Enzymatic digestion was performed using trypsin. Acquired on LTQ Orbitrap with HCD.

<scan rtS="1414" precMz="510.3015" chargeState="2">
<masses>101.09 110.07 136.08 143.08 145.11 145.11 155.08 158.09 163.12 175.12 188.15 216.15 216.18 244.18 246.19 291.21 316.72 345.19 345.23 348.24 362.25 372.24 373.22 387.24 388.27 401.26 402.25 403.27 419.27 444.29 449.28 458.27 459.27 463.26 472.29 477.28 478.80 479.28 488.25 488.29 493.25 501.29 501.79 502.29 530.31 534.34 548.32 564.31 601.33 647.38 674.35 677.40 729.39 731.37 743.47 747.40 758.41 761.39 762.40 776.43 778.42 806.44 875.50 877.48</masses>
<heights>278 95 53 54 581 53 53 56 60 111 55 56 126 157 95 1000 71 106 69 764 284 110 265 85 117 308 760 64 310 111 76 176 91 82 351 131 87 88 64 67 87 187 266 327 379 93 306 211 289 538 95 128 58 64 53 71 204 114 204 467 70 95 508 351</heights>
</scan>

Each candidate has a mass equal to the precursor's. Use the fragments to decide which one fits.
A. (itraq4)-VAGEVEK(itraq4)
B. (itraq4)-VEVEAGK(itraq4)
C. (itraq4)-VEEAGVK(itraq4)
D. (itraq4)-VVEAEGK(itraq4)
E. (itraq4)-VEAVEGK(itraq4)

Answer: B ((itraq4)-VEVEAGK(itraq4)). Count of matched b and y ions: 5 for A, 11 for B, 6 for C, 8 for D and 8 for E.

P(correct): 99%
Fragment assignments: 291.21 y1 | 348.24 y2 | 402.25 y3-NH3 | 145.11 cleaved tag | 647.38 y5 | 776.43 y6 | 530.31 y4-H2O | 472.29 b3 | 419.27 y3 | 401.26 y3-H2O | 548.32 y4 | 601.33 b4 | 501.79 precursor-NH3++ | 373.22 b2 | 758.41 y6-H2O | 501.29 precursor-H2O++ | 244.18 b1 | 216.18 a1 | 444.29 a3 | 345.23 a2 | 729.39 b6